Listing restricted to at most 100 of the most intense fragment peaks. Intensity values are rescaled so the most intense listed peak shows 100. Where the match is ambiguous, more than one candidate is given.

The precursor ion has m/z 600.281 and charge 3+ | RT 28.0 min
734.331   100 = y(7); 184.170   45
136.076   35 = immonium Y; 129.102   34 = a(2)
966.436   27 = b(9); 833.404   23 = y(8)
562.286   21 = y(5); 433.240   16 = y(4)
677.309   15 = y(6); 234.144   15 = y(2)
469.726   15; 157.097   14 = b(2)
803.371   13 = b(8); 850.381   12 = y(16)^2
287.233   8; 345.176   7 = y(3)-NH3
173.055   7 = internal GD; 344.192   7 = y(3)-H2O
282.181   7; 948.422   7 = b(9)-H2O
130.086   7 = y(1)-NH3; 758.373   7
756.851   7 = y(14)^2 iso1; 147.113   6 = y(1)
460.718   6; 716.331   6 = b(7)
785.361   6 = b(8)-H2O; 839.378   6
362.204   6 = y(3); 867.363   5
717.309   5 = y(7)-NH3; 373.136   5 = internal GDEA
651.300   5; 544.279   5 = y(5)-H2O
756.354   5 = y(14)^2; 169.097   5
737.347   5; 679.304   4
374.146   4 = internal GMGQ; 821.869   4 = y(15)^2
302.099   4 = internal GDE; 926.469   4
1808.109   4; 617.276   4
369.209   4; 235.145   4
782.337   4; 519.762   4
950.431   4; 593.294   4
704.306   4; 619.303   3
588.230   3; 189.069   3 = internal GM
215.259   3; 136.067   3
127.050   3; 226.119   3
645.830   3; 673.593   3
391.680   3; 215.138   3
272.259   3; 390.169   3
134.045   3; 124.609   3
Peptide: VGMGQKDSYVGDEAQSK
Confidence: 99%
PTMs: none | Elemental formula: C74H119N21O29S | Calculated monoisotopic mass: 1797.8203 Da | Matched intensity: 68% | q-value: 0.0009

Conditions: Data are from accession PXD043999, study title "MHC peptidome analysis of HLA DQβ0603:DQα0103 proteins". Derived from Homo sapiens. Conditions of this sample: material: EBV-transformed B cell line, HLA-DQ peptidome. There was no protease digestion in this experiment. MS instrument: Q Exactive | fragmentation: HCD.